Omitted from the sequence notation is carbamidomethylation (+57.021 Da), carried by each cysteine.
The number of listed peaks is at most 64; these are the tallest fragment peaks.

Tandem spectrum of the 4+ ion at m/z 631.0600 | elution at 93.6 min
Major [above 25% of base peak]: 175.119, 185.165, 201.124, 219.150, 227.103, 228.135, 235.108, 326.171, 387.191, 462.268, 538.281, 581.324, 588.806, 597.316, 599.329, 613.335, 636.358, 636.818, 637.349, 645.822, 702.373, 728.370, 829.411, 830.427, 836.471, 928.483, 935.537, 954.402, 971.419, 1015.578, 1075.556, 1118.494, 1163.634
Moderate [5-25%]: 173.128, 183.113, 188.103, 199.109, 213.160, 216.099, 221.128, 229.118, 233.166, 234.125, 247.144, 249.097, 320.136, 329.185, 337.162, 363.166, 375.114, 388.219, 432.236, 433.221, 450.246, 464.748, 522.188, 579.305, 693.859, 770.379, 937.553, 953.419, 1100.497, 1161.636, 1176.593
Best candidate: QHALFSGDDFLNTFVTEHSSIR
ID confidence: 99%
Error: +3.0 ppm; Intensity explained: 65%; Cleavages seen: 14 of 21; Observed mass: 2520.211 Da; Order not shown by the fragments: Q1-A3, S6-D9, S19-I21
Annotation:
* 175.119 = y1
* 462.268 = y4
* 599.329 = y5
* 728.370 = y6
* 829.411 = y7
* 928.483 = y8
* 464.748 = y8++
* 1075.556 = y9
* 538.281 = y9++
* 1176.593 = y10
* 588.806 = y10++
* 645.822 = y11++
* 702.373 = y12++
* 337.162 = b3
* 450.246 = b4
* 597.316 = b5
* 971.419 = b9
* 1118.494 = b10
* 581.324 = y5-H2O
* 636.818 = y11-H2O++
* 693.859 = y12-NH3++
* 249.097 = b2-NH3
* 320.136 = b3-NH3
* 432.236 = b4-H2O
* 433.221 = b4-NH3
* 579.305 = b5-H2O
* 953.419 = b9-H2O
* 954.402 = b9-NH3
* 1100.497 = b10-H2O
* 173.128 = internal VT-CO
* 183.113 = internal VT-H2O
* 188.103 = internal NT-CO
* 201.124 = internal VT
* 216.099 = internal NT
* 219.150 = internal FV-CO
* 228.135 = internal LN
* 235.108 = internal FS
* 247.144 = internal FV
* 329.185 = internal LNT
* 363.166 = internal NTF
* 375.114 = internal SGDD

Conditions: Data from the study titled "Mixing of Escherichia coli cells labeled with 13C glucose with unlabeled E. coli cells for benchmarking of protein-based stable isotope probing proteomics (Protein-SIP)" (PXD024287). Source organism: Escherichia coli. Recorded for this sample: strain: K-12; material: cell pellet; medium: M9 minimal medium with glucose. Protein cleavage by trypsin. The instrument in this experiment was Q Exactive Plus; ions were fragmented by HCD.